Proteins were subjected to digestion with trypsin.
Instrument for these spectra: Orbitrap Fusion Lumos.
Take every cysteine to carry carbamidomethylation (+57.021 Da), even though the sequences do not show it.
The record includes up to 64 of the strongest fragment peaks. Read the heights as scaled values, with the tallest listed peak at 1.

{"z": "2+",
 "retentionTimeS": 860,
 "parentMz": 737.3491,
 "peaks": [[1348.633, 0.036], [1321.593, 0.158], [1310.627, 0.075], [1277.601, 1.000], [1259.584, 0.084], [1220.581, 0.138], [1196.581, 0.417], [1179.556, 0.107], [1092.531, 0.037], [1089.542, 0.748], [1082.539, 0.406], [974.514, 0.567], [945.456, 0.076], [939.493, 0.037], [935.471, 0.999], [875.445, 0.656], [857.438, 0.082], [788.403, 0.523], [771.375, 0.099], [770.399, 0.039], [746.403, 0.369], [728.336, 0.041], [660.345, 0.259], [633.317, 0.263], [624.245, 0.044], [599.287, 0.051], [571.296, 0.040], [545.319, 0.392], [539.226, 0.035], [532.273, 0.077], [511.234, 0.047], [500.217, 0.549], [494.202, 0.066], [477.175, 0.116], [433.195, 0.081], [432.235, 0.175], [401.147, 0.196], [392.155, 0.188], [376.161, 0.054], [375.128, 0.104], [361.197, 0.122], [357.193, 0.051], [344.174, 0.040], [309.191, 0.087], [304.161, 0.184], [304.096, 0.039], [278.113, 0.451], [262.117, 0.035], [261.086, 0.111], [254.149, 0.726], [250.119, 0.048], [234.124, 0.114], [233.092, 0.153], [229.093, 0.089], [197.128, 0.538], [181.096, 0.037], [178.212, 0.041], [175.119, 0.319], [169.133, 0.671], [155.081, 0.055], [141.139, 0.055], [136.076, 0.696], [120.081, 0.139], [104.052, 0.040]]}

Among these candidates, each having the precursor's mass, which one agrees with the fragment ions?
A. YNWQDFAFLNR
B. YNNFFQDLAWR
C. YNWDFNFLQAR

B; YNNFFQDLAWR.

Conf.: secure, 99%
Fragment annotation: [(120.08, "F immonium"), (136.08, "Y immonium"), (175.12, "y1"), (229.09, "int. NN"), (234.12, "int. NF-CO"), (250.12, "a2"), (261.09, "b2-NH3"), (262.12, "int. NF"), (278.11, "b2"), (344.17, "y2-NH3"), (361.20, "y2"), (375.13, "b3-NH3"), (376.16, "int. NNF"), (392.16, "b3"), (432.24, "y3"), (539.23, "b4"), (545.32, "y4"), (660.35, "y5"), (728.34, "precursor-H2O++"), (770.40, "y6-H2O"), (771.38, "y6-NH3"), (788.40, "y6"), (935.47, "y7"), (1082.54, "y8"), (1179.56, "y9-NH3"), (1196.58, "y9"), (1310.63, "y10")]